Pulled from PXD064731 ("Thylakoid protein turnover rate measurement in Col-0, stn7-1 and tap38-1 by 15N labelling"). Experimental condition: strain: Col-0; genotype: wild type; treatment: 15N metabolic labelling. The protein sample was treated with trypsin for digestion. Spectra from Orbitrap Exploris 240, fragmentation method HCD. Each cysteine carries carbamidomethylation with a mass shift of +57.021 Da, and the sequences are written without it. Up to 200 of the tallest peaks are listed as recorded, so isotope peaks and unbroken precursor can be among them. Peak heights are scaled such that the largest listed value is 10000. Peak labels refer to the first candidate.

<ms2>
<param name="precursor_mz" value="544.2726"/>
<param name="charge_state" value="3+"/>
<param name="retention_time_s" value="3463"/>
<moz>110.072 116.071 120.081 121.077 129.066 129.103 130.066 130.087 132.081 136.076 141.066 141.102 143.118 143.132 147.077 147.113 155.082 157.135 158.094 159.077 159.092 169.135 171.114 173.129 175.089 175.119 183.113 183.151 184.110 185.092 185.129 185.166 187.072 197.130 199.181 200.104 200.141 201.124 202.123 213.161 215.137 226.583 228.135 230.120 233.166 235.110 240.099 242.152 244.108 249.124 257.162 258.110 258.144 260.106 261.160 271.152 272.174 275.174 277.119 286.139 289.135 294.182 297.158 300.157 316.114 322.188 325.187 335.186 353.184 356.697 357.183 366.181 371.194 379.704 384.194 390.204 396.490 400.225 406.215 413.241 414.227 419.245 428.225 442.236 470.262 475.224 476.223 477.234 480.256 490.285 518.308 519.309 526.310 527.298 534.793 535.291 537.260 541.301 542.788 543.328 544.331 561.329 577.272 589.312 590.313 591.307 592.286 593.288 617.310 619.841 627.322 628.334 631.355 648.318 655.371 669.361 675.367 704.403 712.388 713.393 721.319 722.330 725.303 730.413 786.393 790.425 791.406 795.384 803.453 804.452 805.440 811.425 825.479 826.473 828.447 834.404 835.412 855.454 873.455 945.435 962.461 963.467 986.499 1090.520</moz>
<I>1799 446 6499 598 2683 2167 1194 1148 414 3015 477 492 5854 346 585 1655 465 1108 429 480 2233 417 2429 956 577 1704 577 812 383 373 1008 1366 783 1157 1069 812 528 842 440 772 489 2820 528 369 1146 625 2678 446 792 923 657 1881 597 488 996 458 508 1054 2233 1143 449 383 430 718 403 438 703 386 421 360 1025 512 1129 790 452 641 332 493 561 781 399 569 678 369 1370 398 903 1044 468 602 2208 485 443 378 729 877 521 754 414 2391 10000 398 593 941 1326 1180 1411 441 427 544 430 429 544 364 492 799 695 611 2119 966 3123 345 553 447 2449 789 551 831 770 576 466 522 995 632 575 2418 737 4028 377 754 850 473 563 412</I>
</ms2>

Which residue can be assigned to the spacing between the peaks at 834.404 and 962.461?
The gap equals 128.057 and corresponds to glutamine (Q), which has a residue mass of 128.059.

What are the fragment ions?
y1 +K (147.113), y2 +Q (275.174), y3 +M (406.215), y5 +DA (592.286), y6 +E (721.319), y7 +L (834.404), y8 +Q (962.461), y9 +Q (1090.520), b2 +VA (171.114), b3 +D (286.139), b4 +A (357.183), b5 +L (470.262), b6 +A (541.301), b7 +Q (669.361), y1-H2O (129.103), y1-NH3 (130.087), y2-H2O (257.162), y8-NH3 (945.435), y9-NH3++ (537.260), a2 (143.118), a3 (258.144), int ADA (258.110), int DAL (300.157), int EDA (316.114), int QLE-H2O (353.184), int QLE (371.194), y5 M+1 (593.288), y7 M+1 (835.412), y8 M+1 (963.467)

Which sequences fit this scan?
#1 VADALAQQLEDAMQK [90%]

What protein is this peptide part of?
Probable transmembrane GTPase FZO-like, chloroplastic (FZL, Q1KPV0), residues 834 to 848; the same sequence is also encoded elsewhere (other genes: 2).